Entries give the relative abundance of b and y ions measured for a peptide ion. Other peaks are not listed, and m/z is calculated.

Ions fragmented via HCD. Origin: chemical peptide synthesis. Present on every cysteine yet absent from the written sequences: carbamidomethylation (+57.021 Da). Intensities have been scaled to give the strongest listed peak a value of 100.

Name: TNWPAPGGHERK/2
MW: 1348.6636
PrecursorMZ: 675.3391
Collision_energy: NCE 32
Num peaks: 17
147.113 3 y1
216.098 53 b2
303.214 3 y2
390.709 20 y7^2
402.177 16 b3
426.228 4 y8^2
474.754 23 y9^2
499.230 2 b4
567.794 17 y10^2
570.267 2 b5
626.337 2 y5
667.320 3 b6
683.358 2 y6
780.411 40 y7
851.448 15 y8
948.501 100 y9
1134.580 6 y10

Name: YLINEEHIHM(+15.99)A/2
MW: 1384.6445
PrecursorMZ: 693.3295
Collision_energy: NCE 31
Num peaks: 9
237.090 16 y2
277.155 100 b2
374.149 29 y3
498.714 16 y8^2
555.256 32 y9^2
611.798 15 y10^2
624.292 17 y5
996.420 54 y8
1109.504 38 y9

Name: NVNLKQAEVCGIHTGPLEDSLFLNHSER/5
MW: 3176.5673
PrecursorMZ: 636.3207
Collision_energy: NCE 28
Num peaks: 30
175.119 78 y1
214.119 57 b2
264.630 15 y4^2
328.162 16 b3
378.193 21 y6^2
391.194 26 y3
441.246 13 b4
451.728 40 y7^2
528.253 37 y4
551.786 18 y9^2
609.299 41 y10^2
611.321 27 b17^3
617.971 41 y16^3
642.295 84 y5
673.820 20 y11^2
697.399 65 b6
728.016 37 y19^3
730.362 26 y12^2
755.379 100 y6
759.383 27 b21^3
761.039 26 y20^3
778.889 29 y13^2
807.400 68 y14^2
808.406 31 b22^3
811.409 20 b15^2
857.923 30 y15^2
902.448 76 y7
926.453 22 y16^2
1011.506 28 y18^2
1102.564 22 y9

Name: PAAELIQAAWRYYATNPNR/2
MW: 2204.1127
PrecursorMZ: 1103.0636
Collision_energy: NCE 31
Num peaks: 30
169.097 16 b2
175.119 78 y1
240.134 30 b3
369.177 100 b4
386.215 54 y3
482.261 83 b5
500.258 16 y4
595.345 35 b6
601.305 12 y5
672.342 19 y6
706.347 6 y11^2
723.404 15 b7
741.865 11 y12^2
794.441 20 b8
835.406 21 y7
862.437 10 y14^2
865.478 10 b9
910.460 5 b16^2
918.979 88 y15^2
983.500 8 y16^2
998.469 38 y8
1019.019 14 y17^2
1051.557 6 b10
1054.537 13 y18^2
1207.658 20 b11
1370.722 8 b12
1533.785 16 b13
1604.822 16 b14
1705.870 13 b15
1819.913 44 b16

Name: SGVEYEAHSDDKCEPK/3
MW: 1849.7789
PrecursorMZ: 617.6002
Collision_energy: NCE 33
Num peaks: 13
145.061 19 b2
147.113 28 y1
244.129 15 b3
244.166 53 y2
558.243 15 y9^2
593.761 15 y10^2
658.283 16 y11^2
739.814 75 y12^2
804.318 100 b14^2
804.336 100 y13^2
853.870 28 y14^2
882.381 18 y15^2
978.420 21 y8

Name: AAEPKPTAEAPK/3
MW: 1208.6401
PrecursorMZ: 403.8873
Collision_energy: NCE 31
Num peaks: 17
143.081 37 b2
147.113 10 y1
244.166 38 y2
272.124 5 b3
315.203 14 y3
357.195 8 y7^2
421.243 10 y8^2
444.245 5 y4
469.769 33 y9^2
515.282 8 y5
569.809 17 y11^2
616.330 5 y6
695.372 10 b7
713.383 100 y7
841.478 3 y8
895.452 2 b9
938.531 6 y9

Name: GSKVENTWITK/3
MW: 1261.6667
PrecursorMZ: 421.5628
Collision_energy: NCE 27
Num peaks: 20
145.061 8 b2
147.113 46 y1
181.126 2 y3^2
248.160 79 y2
273.156 7 b3
274.166 6 y4^2
324.689 7 y5^2
358.682 3 b7^2
361.245 100 y3
372.224 20 b4
495.766 2 y8^2
501.267 23 b5
547.324 55 y4
559.814 10 y9^2
603.330 7 y10^2
615.310 23 b6
648.372 13 y5
716.357 17 b7
762.414 2 y6
891.457 1 y7